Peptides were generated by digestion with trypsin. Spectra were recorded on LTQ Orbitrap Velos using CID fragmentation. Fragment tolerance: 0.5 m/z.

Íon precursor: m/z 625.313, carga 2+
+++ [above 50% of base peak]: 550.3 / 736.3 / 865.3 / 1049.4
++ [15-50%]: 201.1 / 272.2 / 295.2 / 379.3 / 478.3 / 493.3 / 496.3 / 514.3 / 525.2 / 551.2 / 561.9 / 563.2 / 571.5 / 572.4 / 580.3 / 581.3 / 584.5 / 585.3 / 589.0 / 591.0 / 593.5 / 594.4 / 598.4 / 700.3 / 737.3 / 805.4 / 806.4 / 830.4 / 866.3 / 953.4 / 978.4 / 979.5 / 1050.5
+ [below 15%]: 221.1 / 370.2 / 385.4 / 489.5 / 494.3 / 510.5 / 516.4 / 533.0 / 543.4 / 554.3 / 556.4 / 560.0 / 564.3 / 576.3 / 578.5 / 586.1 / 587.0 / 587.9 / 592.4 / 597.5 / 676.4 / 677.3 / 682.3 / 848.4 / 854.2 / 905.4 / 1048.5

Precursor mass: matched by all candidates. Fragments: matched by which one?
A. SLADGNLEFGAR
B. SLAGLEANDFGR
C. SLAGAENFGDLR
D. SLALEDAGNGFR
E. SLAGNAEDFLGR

Selected: D, SLALEDAGNGFR. For the b and y ions, the match counts are 8 for A, 10 for B, 7 for C, 15 for D and 10 for E.

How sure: 99%
Annotated peaks: {"y_8": 865.3, "y_7": 736.3, "y_5": 550.3, "y_10": 1049.4, "y_9": 978.4, "y_10++": 525.2, "y_8 M+1": 866.3, "y_7 M+1": 737.3, "b_3": 272.2, "y_5 M+1": 551.2, "y_3": 379.3, "b_2": 201.1, "y_10 M+1": 1050.5, "y_4": 493.3, "b_5": 514.3, "b_7": 700.3, "y_9 M+1": 979.5, "b_5-H2O": 496.3, "b_4": 385.4, "b_7-H2O": 682.3}